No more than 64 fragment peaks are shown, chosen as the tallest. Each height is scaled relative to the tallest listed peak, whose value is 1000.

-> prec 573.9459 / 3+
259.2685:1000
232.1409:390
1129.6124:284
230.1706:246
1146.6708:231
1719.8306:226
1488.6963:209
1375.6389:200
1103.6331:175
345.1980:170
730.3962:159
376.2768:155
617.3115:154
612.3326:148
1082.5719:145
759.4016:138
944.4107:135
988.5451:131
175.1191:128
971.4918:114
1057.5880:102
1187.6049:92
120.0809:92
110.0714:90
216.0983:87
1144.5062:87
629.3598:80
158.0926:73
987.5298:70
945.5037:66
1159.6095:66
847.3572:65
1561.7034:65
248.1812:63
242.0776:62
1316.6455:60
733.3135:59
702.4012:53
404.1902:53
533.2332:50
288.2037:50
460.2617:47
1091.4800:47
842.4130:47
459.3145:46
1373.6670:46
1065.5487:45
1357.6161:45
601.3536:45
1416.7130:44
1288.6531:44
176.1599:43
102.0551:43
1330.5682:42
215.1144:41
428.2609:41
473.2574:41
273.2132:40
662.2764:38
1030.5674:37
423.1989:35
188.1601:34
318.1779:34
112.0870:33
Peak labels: imm(E) = 102.0551; imm(R-NH3) = 112.0870; imm(F) = 120.0809; y1-NH3 = 158.0926; y1 = 175.1191; y2-NH3 = 215.1144; cleaved tag = 230.1706; y2 = 232.1409; b1 = 345.1980; y4 = 404.1902; b2 = 473.2574; y5 = 533.2332; b3-NH3 = 612.3326; b3 = 629.3598; y6 = 662.2764; y7 = 733.3135; b4-NH3 = 759.4016; y8 = 847.3572; y9 = 944.4107; b6 = 987.5298; y10 = 1091.4800; a8 = 1159.6095; b8 = 1187.6049; a9 = 1288.6531; b9 = 1316.6455; b10 = 1373.6670; y12 = 1375.6389; b11 = 1488.6963; parent = 1719.8306
Candidate: (+229.16)-DQRFPNAEEGDGR (confidence 99%)
Mods: a TMT 6/10/11-plex tag on the N-terminus | Theoretical neutral mass: 1718.8175 Da | Error: -1.0 ppm | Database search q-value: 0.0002 | Protein match: Trehalose-6-phosphate hydrolase (treA, P39795) | Species: Bacillus subtilis

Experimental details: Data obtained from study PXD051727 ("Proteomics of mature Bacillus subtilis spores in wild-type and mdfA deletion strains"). Taxonomy: Bacillus subtilis PY79. Sample conditions: strain: PY79; material: mature spores; extract: high pH reversed-phase peptide fraction; fraction: 1. For digestion, trypsin was used. Acquisition instrument: Orbitrap Fusion.